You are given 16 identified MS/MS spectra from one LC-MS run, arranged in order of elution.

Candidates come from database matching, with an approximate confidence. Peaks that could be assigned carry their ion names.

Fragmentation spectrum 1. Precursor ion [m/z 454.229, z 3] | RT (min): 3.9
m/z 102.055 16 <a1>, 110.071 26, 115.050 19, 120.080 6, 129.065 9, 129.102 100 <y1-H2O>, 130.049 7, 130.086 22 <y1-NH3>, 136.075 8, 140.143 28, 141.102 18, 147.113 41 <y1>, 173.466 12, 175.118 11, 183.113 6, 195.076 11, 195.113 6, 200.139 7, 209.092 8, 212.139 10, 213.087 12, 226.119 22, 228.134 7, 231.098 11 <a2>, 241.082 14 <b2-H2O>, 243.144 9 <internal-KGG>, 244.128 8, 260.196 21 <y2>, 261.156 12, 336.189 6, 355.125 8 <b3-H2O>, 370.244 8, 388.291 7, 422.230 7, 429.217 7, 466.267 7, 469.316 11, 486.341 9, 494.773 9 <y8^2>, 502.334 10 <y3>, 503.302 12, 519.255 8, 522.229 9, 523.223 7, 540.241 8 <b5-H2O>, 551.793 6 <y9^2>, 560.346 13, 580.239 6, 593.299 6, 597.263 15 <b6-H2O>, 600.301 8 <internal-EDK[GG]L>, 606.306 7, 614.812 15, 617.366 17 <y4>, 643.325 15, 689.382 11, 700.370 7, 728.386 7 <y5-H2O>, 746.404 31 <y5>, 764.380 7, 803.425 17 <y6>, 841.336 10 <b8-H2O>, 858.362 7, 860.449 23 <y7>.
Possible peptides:
#1 EENKGGEDK[GG]LK 99%

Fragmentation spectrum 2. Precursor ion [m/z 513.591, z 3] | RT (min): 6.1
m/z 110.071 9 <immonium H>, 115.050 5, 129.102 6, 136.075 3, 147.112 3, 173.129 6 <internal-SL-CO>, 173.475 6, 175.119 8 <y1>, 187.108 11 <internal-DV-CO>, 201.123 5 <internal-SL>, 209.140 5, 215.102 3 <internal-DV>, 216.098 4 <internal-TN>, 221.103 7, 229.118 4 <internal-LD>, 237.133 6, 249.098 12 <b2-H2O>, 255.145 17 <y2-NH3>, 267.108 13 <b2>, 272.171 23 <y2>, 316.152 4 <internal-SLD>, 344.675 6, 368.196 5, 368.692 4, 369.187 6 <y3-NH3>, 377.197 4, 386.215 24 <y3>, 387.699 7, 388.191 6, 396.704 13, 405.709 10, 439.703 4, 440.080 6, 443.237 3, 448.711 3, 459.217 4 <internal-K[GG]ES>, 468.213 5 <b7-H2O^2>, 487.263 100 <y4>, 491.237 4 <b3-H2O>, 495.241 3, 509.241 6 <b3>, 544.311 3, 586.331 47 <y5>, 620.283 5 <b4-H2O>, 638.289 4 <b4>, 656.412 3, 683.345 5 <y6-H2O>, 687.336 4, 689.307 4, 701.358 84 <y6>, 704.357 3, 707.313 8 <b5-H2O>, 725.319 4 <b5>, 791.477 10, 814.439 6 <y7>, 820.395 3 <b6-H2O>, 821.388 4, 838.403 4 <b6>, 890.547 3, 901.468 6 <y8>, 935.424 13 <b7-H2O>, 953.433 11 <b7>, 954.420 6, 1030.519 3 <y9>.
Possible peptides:
#1 EHK[GG]ESLDVTNPR 99%

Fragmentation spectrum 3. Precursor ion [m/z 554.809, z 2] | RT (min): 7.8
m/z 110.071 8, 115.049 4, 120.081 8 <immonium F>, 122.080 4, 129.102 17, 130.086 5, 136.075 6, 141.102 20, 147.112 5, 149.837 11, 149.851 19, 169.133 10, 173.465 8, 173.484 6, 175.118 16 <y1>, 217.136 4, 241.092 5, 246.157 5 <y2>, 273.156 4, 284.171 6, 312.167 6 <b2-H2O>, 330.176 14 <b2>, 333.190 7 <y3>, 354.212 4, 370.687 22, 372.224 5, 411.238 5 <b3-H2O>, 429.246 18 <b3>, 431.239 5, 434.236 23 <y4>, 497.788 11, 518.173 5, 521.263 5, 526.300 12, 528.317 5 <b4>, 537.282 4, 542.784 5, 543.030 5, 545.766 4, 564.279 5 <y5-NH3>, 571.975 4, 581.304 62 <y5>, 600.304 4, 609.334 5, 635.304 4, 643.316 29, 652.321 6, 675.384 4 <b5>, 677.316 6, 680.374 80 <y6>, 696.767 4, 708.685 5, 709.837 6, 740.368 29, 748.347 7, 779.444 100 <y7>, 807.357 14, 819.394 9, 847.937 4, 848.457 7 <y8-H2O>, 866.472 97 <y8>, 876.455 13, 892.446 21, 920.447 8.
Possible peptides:
#1 K[GG]SVVFTSAR 99%

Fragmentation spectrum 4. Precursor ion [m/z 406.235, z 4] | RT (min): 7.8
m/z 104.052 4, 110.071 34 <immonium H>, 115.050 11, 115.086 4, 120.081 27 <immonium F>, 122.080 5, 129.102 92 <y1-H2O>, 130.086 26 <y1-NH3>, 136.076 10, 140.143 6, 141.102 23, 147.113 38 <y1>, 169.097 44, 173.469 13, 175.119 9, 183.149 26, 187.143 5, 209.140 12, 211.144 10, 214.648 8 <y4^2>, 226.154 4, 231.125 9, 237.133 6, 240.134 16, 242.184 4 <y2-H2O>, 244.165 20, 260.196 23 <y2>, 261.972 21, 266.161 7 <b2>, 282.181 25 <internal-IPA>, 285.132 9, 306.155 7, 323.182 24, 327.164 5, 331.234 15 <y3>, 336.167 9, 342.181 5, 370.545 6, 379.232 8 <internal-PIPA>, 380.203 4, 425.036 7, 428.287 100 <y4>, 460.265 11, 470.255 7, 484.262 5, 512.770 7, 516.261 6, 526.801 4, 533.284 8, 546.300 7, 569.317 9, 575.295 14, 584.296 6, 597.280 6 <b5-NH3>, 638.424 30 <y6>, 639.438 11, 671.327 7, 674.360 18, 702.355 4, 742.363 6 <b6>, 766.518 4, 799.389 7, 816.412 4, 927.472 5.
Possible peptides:
#1 KHFNSQK[GG]PIPAIK 90%
#2 K[GG]HFNSQKPIPAIK 10%
Localization is not certain.

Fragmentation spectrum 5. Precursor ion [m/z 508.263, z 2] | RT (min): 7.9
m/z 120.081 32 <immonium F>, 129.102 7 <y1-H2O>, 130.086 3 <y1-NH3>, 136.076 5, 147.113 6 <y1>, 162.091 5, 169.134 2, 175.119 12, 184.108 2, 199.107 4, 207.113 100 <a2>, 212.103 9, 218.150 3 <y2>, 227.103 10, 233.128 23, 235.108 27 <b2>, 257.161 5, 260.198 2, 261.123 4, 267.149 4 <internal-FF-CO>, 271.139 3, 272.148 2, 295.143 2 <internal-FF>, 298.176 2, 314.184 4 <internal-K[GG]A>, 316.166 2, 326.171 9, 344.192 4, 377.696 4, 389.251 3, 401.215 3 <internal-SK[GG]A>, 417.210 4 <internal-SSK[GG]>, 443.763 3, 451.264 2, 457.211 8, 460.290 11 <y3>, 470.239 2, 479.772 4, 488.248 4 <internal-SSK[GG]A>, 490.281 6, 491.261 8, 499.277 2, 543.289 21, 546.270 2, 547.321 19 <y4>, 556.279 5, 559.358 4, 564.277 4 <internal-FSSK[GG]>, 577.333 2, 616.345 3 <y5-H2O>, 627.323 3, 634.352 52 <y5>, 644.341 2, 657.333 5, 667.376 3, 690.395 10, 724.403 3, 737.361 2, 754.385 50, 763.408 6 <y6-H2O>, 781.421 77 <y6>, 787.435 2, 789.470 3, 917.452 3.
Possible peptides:
#1 SFFSSK[GG]AK 99%

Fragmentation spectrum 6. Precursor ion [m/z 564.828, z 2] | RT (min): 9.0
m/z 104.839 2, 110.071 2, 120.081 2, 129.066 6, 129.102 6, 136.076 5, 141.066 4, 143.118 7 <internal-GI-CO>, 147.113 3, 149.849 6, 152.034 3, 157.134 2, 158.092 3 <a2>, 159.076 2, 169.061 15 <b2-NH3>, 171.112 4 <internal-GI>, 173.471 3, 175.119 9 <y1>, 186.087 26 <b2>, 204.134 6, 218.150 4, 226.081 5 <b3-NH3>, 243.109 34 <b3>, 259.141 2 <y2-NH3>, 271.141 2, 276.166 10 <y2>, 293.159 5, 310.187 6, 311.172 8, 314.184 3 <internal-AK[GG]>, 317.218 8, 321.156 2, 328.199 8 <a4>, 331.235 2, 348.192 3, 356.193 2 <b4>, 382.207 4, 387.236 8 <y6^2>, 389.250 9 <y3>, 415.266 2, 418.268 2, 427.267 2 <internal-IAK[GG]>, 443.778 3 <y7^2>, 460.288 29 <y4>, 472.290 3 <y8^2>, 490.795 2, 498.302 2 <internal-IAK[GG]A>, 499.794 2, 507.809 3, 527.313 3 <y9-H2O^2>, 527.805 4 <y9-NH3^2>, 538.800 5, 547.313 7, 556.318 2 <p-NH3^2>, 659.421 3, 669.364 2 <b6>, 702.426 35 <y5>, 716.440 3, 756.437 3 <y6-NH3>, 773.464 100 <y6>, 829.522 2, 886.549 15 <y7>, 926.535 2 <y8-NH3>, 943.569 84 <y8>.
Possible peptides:
#1 GQGIAK[GG]ALTR 99%

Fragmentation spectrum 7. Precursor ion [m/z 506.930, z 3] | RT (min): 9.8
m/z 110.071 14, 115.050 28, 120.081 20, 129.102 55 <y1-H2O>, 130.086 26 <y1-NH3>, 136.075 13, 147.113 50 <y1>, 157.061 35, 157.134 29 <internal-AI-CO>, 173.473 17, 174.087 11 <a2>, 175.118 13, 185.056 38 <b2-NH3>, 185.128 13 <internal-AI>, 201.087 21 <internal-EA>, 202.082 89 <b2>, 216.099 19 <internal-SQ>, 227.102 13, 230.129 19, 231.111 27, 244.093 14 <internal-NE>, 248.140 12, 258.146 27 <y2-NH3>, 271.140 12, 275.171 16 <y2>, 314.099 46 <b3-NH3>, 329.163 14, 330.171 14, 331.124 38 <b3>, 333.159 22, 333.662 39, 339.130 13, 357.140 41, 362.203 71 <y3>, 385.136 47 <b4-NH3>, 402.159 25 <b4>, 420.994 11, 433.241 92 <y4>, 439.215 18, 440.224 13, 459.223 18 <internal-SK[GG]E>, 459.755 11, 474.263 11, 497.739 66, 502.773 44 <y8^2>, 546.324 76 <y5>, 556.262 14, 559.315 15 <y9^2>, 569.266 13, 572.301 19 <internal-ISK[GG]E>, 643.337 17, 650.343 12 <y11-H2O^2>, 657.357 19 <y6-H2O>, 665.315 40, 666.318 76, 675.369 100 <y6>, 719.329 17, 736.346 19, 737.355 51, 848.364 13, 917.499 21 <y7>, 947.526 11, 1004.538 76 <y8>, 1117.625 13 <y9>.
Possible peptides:
#1 SNEAISK[GG]ELASQK 99%

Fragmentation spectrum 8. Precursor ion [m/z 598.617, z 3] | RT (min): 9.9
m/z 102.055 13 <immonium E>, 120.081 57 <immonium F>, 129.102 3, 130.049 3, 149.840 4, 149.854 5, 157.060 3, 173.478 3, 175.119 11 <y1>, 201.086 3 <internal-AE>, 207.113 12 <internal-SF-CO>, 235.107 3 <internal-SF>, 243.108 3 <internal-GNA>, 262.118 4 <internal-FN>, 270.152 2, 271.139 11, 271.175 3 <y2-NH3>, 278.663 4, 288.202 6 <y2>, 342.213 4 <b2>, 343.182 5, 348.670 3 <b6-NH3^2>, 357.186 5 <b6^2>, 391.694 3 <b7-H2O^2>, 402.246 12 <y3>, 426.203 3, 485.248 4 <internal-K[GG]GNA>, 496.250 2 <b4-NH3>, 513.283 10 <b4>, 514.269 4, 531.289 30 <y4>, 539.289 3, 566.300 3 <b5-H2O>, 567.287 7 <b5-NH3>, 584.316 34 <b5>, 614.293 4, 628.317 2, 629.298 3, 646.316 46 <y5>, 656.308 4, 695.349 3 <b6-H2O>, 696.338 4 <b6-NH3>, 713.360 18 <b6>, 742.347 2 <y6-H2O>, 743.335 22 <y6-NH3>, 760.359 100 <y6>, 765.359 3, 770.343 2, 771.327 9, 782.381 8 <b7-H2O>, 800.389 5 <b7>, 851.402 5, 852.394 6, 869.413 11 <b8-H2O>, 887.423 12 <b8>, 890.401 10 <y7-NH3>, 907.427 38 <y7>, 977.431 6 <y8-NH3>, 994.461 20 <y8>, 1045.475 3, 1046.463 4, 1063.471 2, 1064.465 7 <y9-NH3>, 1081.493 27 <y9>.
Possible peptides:
#1 VK[GG]GNAESSFNDENLR 99%

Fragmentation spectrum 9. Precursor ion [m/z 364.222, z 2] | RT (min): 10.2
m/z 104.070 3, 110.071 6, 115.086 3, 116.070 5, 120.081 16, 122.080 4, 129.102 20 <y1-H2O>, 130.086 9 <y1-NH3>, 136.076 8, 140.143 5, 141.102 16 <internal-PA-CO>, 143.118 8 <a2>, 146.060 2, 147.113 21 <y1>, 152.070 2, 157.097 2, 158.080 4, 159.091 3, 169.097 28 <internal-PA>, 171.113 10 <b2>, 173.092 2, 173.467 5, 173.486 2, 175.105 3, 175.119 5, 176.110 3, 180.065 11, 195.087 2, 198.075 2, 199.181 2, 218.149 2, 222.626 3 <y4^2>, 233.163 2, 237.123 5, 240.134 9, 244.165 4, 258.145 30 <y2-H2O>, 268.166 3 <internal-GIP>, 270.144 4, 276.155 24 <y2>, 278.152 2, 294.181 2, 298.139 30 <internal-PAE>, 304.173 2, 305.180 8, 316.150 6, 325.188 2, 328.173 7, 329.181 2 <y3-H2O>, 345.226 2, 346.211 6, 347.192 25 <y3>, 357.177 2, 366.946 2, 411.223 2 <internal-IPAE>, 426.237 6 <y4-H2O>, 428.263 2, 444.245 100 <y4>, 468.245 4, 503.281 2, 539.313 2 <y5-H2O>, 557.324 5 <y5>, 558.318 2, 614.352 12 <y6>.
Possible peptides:
#1 LGIPAEK 99%

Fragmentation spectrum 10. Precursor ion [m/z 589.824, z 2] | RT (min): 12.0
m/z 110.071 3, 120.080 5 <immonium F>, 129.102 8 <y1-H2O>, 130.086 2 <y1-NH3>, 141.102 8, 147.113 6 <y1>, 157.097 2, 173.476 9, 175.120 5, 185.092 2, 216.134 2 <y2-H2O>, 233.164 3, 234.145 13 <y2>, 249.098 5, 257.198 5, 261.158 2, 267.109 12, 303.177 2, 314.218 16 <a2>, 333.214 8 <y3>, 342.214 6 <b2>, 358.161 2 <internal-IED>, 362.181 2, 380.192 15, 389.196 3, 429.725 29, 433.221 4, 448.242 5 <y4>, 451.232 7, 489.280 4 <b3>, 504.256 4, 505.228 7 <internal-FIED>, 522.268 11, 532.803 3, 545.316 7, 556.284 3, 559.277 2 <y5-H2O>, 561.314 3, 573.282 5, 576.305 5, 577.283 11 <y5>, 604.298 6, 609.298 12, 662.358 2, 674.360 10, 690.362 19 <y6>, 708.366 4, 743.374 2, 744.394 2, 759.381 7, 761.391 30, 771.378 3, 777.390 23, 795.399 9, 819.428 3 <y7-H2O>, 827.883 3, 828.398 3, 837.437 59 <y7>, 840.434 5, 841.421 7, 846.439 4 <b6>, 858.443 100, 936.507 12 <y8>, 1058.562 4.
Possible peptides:
#1 K[GG]VFIEDVSK 99%

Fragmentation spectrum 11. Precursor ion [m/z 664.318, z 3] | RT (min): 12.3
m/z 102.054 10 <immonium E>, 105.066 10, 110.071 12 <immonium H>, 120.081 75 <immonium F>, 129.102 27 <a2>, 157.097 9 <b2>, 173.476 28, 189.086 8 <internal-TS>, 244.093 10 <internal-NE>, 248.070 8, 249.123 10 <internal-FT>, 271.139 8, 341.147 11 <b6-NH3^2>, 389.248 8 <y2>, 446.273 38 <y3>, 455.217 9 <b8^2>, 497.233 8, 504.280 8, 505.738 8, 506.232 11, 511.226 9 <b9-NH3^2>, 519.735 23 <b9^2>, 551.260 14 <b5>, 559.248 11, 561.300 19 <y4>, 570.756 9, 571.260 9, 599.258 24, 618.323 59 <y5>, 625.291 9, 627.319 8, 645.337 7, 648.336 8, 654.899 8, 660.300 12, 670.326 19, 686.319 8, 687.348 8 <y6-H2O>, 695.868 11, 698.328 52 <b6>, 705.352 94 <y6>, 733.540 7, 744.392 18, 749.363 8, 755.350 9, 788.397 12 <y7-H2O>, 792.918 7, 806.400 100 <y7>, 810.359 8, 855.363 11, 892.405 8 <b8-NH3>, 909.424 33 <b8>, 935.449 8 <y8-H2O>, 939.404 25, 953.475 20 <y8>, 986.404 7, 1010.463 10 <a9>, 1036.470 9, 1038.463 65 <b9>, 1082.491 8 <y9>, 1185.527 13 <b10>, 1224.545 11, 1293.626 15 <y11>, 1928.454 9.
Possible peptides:
#1 VGQEHFPNEFTSGDGK[GG]K 90%

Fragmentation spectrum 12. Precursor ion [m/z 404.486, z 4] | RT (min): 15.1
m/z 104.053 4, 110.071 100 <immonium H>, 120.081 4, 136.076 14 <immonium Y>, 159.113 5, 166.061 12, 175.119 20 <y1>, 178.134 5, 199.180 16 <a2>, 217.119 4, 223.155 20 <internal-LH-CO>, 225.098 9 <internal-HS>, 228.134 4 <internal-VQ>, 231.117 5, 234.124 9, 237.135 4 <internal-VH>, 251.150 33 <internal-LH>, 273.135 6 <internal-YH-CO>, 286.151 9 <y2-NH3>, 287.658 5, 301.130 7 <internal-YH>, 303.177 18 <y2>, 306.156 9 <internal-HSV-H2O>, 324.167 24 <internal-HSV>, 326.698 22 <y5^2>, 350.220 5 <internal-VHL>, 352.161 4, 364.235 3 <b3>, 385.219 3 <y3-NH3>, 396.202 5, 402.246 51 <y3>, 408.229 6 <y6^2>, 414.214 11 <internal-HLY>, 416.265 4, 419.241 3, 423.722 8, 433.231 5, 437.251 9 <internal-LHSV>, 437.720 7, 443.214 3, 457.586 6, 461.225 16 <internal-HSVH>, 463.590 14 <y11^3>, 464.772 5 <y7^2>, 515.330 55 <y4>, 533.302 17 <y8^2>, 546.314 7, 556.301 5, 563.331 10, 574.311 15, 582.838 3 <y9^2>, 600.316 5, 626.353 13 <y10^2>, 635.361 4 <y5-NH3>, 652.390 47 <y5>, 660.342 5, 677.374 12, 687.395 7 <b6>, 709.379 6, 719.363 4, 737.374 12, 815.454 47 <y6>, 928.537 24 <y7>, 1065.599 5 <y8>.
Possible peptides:
#1 ILHSVHLYHIVQR 99%

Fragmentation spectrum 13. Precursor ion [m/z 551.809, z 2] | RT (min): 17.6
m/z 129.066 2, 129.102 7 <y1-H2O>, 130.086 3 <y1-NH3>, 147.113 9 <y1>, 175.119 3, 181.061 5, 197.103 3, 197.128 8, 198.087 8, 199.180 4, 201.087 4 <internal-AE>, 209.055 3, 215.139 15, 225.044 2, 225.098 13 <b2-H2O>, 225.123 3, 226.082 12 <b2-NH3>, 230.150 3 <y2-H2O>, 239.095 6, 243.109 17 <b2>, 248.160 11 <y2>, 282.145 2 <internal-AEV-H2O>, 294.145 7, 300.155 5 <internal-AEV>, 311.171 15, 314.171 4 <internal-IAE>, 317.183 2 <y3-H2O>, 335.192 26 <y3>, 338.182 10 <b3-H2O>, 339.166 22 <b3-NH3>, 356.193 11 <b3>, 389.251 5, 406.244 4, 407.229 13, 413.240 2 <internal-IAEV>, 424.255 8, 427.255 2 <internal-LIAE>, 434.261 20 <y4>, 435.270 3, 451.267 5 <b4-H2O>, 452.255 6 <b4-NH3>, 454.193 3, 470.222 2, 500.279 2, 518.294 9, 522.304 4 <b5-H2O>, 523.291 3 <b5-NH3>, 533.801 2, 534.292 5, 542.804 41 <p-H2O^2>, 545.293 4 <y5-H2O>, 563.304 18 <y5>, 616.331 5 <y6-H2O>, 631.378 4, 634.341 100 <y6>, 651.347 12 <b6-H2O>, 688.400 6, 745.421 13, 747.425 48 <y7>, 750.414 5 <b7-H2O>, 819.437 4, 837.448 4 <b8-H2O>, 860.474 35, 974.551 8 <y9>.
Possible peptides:
#1 QNLIAEVSTK 99%

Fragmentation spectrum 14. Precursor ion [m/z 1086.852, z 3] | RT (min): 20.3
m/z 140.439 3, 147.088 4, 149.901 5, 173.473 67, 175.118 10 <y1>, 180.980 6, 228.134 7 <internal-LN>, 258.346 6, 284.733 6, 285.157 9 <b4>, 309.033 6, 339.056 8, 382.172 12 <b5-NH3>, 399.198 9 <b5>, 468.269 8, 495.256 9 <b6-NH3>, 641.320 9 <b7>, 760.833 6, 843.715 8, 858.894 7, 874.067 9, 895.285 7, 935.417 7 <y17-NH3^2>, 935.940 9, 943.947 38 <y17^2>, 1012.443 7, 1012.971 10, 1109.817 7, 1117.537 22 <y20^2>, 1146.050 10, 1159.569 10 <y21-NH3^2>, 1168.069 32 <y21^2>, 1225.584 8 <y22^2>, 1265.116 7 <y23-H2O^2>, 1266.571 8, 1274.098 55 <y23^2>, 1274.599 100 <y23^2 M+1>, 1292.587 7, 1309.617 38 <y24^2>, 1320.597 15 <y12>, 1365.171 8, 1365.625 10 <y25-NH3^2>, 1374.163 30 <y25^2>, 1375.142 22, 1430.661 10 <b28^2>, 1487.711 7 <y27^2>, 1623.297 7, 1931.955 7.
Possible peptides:
#1 GGGLNLEAPDTPLHPTRPDSVSSSYSSHSHR 90%

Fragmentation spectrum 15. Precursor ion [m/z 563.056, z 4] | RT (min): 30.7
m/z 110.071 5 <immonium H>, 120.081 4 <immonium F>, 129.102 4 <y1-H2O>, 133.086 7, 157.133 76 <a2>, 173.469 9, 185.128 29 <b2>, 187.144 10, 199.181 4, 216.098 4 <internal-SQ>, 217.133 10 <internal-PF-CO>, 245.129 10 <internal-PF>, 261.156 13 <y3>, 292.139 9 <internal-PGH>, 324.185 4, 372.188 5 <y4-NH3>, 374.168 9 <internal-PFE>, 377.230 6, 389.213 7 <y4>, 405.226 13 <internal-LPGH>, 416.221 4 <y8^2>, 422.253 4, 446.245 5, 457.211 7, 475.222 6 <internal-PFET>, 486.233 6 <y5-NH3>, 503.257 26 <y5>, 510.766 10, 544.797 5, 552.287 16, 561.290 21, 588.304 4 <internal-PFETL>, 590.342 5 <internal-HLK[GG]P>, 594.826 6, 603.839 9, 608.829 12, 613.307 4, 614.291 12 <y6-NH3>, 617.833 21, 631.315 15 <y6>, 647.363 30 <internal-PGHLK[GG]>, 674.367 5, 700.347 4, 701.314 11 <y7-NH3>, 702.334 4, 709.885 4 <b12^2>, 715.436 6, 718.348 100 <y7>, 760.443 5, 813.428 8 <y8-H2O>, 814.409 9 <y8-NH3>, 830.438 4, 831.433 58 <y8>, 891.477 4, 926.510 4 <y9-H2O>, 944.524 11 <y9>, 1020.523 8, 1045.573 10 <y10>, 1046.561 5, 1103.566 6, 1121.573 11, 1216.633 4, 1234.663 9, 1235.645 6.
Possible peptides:
#1 ALPGHLK[GG]PFETLLSQNQGGK 90%

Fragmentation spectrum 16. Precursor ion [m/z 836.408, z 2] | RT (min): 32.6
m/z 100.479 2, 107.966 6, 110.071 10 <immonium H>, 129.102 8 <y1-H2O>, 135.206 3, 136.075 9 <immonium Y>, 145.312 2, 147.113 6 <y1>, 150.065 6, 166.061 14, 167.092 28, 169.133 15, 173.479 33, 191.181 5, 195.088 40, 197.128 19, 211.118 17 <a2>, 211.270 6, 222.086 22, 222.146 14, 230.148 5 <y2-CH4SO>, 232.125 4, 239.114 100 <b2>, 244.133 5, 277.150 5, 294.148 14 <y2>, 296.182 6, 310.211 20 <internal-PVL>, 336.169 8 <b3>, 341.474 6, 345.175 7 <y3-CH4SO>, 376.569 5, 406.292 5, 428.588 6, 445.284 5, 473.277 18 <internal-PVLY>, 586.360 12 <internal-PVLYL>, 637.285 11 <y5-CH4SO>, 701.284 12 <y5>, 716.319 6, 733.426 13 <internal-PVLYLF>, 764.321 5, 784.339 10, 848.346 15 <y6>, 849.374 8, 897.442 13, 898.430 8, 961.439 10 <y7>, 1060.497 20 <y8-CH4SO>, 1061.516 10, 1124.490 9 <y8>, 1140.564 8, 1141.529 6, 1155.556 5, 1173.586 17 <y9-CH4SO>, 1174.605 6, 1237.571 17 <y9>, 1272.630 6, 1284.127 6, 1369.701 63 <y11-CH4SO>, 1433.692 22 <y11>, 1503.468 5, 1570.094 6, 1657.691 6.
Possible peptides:
#1 THPVLYLFYEDM[Oxidation]K 99%

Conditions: The specimen is from Mus musculus. Tissue ground in liquid nitrogen, lysed in 8 M urea with protease inhibitors and sonicated; proteins digested and ubiquitinated peptides enriched for label-free quantitative ubiquitomics on an Orbitrap Fusion. The sample: material: liver tissue; health: normal tissue. Digestion enzyme: trypsin. Measured on Orbitrap Fusion (HCD).